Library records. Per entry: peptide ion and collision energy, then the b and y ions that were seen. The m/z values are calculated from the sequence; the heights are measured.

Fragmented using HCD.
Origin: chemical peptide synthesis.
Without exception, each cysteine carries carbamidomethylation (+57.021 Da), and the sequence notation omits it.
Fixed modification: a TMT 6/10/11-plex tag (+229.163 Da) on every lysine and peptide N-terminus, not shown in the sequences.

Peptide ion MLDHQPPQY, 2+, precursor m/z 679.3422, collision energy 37
182.0812, int 3 y1
310.1397, int 5 y2
361.2107, int 15 b1
363.6939, int 9 b4^2
407.1925, int 34 y3
427.7232, int 19 b5^2
474.2948, int 11 b2
476.2496, int 3 b6^2
504.2453, int 59 y4
589.3217, int 100 b3
726.3806, int 42 b4
854.4392, int 19 b5

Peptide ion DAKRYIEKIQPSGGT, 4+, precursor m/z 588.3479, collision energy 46
120.0655, int 100 y1
177.0870, int 30 y2
310.5359, int 18 b4^3
321.1405, int 7 y4
345.1971, int 45 b1
364.8904, int 3 b5^3
387.2497, int 18 b3^2
402.5851, int 1 b6^3
416.2343, int 6 b2
418.1932, int 18 y5
445.5993, int 14 b7^3
465.3003, int 7 b4^2
546.8319, int 3 b5^2
564.6852, int 11 b8^3
602.3799, int 15 b9^3
603.3740, int 4 b6^2
645.0661, int 14 b10^3
667.8953, int 21 b7^2
677.4171, int 3 b11^3
706.4277, int 3 b12^3
725.4349, int 1 b13^3
773.4922, int 3 b3
846.5242, int 1 b8^2
1334.7832, int 1 b7

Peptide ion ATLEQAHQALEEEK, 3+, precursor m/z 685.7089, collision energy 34
376.2757, int 50 y1
402.2550, int 5 b2
490.7718, int 45 b7^2
505.3183, int 35 y2
515.3391, int 10 b3
554.8011, int 100 b8^2
590.3196, int 70 b9^2
606.8247, int 15 y8^2
634.3609, int 45 y3
642.3433, int 5 y9^2
644.3817, int 35 b4
646.8616, int 20 b10^2
711.3829, int 10 b11^2
763.4035, int 55 y4
772.4402, int 50 b5
843.4774, int 80 b6
876.4876, int 50 y5
947.5247, int 70 y6
980.5363, int 10 b7
1075.5833, int 20 y7